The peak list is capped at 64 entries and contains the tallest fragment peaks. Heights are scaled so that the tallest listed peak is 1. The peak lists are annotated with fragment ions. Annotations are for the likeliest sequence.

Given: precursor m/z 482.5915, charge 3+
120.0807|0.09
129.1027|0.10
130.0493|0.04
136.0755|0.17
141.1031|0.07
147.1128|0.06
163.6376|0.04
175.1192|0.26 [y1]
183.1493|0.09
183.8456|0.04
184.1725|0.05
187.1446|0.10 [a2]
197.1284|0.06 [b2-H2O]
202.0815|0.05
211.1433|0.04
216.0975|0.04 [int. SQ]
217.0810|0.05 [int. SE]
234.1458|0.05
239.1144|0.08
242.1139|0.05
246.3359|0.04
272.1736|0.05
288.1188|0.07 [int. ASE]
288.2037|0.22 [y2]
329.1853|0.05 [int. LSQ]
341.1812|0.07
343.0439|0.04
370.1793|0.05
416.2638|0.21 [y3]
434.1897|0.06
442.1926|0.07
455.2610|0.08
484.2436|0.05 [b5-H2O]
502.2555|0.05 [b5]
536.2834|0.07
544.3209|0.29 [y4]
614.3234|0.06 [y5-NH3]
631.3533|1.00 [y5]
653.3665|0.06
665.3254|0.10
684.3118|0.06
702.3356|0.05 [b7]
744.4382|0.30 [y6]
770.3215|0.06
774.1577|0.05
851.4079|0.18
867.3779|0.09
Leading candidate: LTASEAELSQQLR
Match probability: 0.99
Runners-up: n/a
Modifications: none
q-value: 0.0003
From protein: Nucleoprotein TPR (LOC113495827, A0A7E5VQQ7)
Residues: 150-162
Organism: Trichoplusia ni
Measured neutral mass: 1444.753 Da
Stretches of unproven order: L1-E5, A6-E7

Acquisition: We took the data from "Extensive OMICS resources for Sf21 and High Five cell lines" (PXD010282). The study covers Spodoptera frugiperda and Trichoplusia ni. Conditions of this sample: strain: High Five; material: cells; extract: tryptic peptides, high pH reversed-phase prefractionated; method: MaxQuant Andromeda peak list, HCD FTMS. Peptides were generated by digestion with trypsin. The peak lists were processed by MaxQuant, which moves fragments of known charge to their 1+ m/z.